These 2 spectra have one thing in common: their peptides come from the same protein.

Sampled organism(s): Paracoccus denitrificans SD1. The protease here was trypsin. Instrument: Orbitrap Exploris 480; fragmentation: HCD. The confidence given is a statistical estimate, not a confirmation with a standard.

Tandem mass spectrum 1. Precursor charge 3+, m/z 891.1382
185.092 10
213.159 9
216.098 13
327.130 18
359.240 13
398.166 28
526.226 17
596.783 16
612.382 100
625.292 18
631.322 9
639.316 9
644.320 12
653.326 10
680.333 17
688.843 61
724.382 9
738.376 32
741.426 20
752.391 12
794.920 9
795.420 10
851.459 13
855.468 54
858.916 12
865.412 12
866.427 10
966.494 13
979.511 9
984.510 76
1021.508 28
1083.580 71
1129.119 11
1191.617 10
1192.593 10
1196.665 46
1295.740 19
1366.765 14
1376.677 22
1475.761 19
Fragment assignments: 359.240 y3 +LAR; 612.382 y6 +PGV; 741.426 y7 +E; 855.468 y8 +N; 984.510 y9 +E; 1083.580 y10 +V; 1196.665 y11 +L; 1295.740 y12 +V; 1366.765 y13 +A; 327.130 b3 +DPN; 398.166 b4 +A; 526.226 b5 +Q; 625.292 b6 +V; 738.376 b7 +I; 596.783 b11 2+; 653.326 b12 2+ +L; 1376.677 b13 +A; 688.843 b13 2+; 1475.761 b14 +V; 794.920 b15 2+ +L; 966.494 y9-H2O; 1129.119 y21-NH3 2+; 644.320 b12-H2O 2+; 680.333 b13-NH3 2+; 1021.508 b19-H2O 2+; 185.092 a2; 213.159 int(VI); 795.420 b15 2+ iso1
Likeliest peptide: DPNAQVIESHTLAVLVENEPGVLAR, probability 99%

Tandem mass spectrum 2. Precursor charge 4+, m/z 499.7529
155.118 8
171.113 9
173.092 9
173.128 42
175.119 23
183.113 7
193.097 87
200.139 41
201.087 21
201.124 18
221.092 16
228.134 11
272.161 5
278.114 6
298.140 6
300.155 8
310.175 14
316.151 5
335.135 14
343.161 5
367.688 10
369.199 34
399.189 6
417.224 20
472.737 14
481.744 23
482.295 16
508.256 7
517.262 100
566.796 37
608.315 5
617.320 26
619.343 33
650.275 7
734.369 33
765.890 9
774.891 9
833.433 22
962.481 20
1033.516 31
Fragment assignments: 175.119 y1 +R; 369.199 y3 +GH; 619.343 y5 +HL; 310.175 y5 2+; 734.369 y6 +D; 367.688 y6 2+; 833.433 y7 +V; 417.224 y7 2+; 962.481 y8 +E; 481.744 y8 2+; 1033.516 y9 +A; 517.262 y9 2+; 566.796 y10 2+ +V; 617.320 y11 2+ +T; 774.891 y14 2+ +DSL; 221.092 b2 +GY; 335.135 b3 +N; 650.275 b6 +IDS; 472.737 y8-H2O 2+; 508.256 y9-H2O 2+; 608.315 y11-H2O 2+; 765.890 y14-H2O 2+; 193.097 a2; 171.113 int(VA); 173.092 int(AE-CO); 173.128 int(SL-CO); 183.113 int(SL-H2O); 200.139 int(NI-CO); 201.087 int(AE); 201.124 int(SL); 228.134 int(NI); 272.161 int(TVA); 278.114 int(YN); 298.140 int(IDS-H2O); 300.155 int(VAE); 316.151 int(IDS); 343.161 int(NID)
Likeliest peptide: GYNIDSLTVAEVDHLGHR, probability 99%

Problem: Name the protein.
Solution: Acetolactate synthase small subunit (Pden_2170, A1B418).

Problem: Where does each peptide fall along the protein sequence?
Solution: DPNAQVIESHTLAVLVENEPGVLAR (20-44), GYNIDSLTVAEVDHLGHR (53-70).

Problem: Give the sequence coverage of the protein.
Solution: Covered: 43 of 186 residues = 23%.